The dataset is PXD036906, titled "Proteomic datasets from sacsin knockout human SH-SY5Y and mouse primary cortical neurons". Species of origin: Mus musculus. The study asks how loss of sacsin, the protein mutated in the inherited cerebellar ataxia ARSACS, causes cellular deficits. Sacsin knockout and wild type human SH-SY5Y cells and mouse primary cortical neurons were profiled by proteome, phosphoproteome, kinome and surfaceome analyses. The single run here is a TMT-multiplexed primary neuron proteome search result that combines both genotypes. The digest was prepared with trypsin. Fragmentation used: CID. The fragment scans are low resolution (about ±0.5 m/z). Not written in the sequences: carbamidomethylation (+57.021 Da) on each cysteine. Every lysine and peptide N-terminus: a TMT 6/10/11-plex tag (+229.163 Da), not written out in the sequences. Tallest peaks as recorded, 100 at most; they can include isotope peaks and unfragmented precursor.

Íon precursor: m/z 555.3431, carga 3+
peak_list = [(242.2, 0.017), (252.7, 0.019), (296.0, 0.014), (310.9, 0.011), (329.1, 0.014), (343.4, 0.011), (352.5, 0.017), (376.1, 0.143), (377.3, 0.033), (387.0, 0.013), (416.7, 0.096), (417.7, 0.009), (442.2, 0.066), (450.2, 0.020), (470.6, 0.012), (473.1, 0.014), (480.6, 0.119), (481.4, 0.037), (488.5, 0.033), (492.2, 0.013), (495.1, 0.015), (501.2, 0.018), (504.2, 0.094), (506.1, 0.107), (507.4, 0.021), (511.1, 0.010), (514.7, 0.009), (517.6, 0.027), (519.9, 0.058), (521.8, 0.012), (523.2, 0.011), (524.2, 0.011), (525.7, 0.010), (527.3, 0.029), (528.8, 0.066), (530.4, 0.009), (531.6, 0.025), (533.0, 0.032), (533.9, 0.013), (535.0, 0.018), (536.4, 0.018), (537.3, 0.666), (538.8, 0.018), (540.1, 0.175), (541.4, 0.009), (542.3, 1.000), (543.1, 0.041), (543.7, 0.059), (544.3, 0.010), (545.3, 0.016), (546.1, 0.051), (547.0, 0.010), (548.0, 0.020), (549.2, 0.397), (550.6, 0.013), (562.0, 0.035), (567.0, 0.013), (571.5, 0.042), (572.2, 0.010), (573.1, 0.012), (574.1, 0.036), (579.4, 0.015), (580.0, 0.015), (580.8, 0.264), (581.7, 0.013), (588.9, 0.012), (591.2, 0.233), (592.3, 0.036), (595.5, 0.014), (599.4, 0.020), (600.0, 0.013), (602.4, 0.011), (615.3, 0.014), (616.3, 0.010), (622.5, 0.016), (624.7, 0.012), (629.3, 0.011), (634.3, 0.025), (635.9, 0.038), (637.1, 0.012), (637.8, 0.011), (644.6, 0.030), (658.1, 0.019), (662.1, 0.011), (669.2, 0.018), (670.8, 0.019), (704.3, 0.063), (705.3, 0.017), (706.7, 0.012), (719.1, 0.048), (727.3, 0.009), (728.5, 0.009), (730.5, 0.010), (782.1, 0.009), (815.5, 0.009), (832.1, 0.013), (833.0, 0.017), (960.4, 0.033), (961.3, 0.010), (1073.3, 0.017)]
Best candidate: FTIQLQLSQK
Match confidence: 99%
Runners-up: none
Mods: only the fixed ones
Explained intensity: 42%
From protein: Centrosomal protein of 170 kDa (Cep170, Q6A065)
Residues: 115-124
Observed mass: 1663.007 Da
Fragment annotation:
- y7^2 or b7^2, 537.3
- p-H2O^3, 549.2
- b8^2, 580.8
- y3 or b3, 591.2
- y1, 376.1
- b6^2, 480.6
- y5^2 or b5^2, 416.7
- y2, 504.2
- y4, 704.3
- y1+i, 377.3
- b6, 960.4
- y4+i, 705.3
- b6+i, 961.3